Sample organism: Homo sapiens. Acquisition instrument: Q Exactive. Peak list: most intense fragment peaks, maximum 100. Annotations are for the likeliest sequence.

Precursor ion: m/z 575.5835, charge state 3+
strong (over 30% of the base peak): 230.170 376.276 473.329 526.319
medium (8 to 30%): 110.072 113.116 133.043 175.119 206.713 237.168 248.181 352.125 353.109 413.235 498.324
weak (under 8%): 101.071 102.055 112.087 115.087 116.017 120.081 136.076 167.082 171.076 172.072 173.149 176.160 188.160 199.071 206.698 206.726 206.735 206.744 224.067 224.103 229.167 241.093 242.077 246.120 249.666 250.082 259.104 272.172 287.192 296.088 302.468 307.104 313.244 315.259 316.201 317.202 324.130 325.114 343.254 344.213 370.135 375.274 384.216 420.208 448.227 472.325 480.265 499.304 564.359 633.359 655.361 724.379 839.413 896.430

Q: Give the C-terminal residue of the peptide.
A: The residue is lysine (K).

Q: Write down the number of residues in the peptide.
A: 11 residues long.

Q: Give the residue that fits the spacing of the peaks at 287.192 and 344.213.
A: The separation is 57.021, consistent with glycine (G) at residue mass 57.021.

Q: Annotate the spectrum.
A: y1 = 376.28, y2 = 473.33, y2(2+) = 237.17, y3 = 633.36, b1 = 287.19, b2 = 344.21, b3-H3PO4 = 413.24, b4-H3PO4 = 526.32, b5-H3PO4 = 655.36, imm E = 102.06, imm C(cam) = 133.04, tag ion = 230.17

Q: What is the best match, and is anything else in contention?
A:
* (tmt)-GGS(ph)LES(ph)DGC(cam)PK(tmt) (99%)

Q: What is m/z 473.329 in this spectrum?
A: The signal at m/z 473.329 corresponds to y2, namely the last 2 residues (PK), charge 1+.

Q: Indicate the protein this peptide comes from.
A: Methyl-CpG-binding protein 2 (MECP2, P51608), residues 421 to 431.